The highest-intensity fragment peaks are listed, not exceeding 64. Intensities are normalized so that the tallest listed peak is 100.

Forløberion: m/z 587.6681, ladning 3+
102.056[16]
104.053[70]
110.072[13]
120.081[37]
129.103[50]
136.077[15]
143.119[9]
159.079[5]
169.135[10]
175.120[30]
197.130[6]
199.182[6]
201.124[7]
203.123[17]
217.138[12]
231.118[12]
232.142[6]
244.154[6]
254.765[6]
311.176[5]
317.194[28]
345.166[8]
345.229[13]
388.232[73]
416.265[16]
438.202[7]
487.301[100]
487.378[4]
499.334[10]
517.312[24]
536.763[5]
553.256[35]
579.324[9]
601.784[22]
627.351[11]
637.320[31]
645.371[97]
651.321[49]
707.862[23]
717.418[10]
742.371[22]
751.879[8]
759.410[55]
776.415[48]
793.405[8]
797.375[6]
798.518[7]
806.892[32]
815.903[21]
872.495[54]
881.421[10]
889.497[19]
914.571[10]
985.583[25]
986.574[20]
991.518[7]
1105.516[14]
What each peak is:
imm(E)	102.056
imm(M)	104.053
imm(Y)	136.077
y1	175.120
y2	232.142
y3	345.229
y4	416.265
y5	517.312
y7	645.371
b6	759.410
y8	776.415
b7	872.495
y9	889.497
b8	985.583
Leading candidate: KYQPEIILMGATAIGR
Certainty: secure
Other candidates: -
Modifications: none | Monoisotopic mass: 1759.9655 Da | Intensity explained: 38% | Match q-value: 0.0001 | Source protein: Electron transfer flavoprotein subunit alpha (DEACI_2542, A0A8S0WGG4) | Position in protein: 192-207 | Organism: Acididesulfobacillus acetoxydans | Observed mass: 1759.982 Da
Further peaks fit a co-eluting peptide: MVNIAMHGHNPVLSEMVVAAAR [z=4] - b2 231.118, y3 317.194, y4 388.232, y5 487.301, y7 717.418, b10 1105.516

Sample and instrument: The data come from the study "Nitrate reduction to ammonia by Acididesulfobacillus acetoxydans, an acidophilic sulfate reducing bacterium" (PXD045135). The sample under study is from Acididesulfobacillus acetoxydans. Conditions of this sample: strain: DSM 29876; material: cells; medium: anoxic basal medium with glycerol and yeast extract; time: mid-exponential phase; treatment: nitrate as electron acceptor (20 mM nitrate). Proteolysis: trypsin. The spectra come from Orbitrap Exploris 480, and fragmentation was by HCD.